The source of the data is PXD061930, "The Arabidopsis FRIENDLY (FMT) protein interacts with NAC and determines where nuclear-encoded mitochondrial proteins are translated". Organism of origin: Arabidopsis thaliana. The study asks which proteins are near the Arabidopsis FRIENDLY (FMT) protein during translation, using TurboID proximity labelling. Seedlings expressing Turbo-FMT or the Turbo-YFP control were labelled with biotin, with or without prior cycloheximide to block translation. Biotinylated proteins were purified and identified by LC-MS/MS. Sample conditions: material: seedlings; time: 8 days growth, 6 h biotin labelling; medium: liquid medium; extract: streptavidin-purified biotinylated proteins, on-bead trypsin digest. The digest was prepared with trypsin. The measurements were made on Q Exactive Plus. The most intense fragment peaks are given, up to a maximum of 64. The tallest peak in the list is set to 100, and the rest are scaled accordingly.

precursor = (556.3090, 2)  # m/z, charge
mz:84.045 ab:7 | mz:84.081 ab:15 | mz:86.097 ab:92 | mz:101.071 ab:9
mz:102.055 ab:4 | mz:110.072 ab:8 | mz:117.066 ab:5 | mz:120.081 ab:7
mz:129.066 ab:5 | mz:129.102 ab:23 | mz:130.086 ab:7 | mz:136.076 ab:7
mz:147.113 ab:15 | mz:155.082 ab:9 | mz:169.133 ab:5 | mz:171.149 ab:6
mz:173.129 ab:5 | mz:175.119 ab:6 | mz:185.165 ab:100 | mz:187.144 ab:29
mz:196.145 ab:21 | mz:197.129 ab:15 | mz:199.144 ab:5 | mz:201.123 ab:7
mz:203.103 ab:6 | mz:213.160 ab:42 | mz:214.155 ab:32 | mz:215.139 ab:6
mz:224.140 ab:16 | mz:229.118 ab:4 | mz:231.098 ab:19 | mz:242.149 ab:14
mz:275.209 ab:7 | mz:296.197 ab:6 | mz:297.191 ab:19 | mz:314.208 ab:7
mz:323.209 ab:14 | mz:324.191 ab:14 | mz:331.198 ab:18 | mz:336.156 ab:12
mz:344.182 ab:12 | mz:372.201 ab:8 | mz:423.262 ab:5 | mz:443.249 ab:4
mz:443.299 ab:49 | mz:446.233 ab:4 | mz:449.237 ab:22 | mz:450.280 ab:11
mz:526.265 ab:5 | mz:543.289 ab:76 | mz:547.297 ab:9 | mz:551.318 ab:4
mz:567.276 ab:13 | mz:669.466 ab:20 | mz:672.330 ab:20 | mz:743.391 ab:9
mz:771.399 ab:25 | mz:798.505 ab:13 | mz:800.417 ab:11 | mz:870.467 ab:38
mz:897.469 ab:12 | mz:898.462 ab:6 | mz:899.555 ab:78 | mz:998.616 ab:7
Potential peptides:
#1 QIVVEPPSSR | 99%
Modifications: none | Elemental formula: C48H82N14O16 | Share of listed intensity explained: 35% | Backbone bonds with an ion: 6 of 9 | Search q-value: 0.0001 | Neutral mass: 1110.603 Da
Ion assignments: 84.045: immonium E-H2O | 86.097: immonium L/I | 101.071: a1+ | 102.055: immonium E | 175.119: y1+ | 214.155: a2+ | 224.140: b2-H2O+ | 242.149: b2+ | 323.209: b3-H2O+ | 324.191: b3-NH3+ | 423.262: b4-NH3+ | 446.233: y4+ | 526.265: y5-NH3+ | 543.289: y5+ | 551.318: b5-H2O+ | 672.330: y6+ | 771.399: y7+ | 870.467: y8+
Likely also present: IVTEILPAKK/2 at m/z 556.36, with 147.113: y1+ | 213.160: b2+ | 275.209: y2+ | 314.208: b3+ | 443.249: b4+ | 443.299: y4+ | 669.466: y6+ | 798.505: y7+ | 899.555: y8+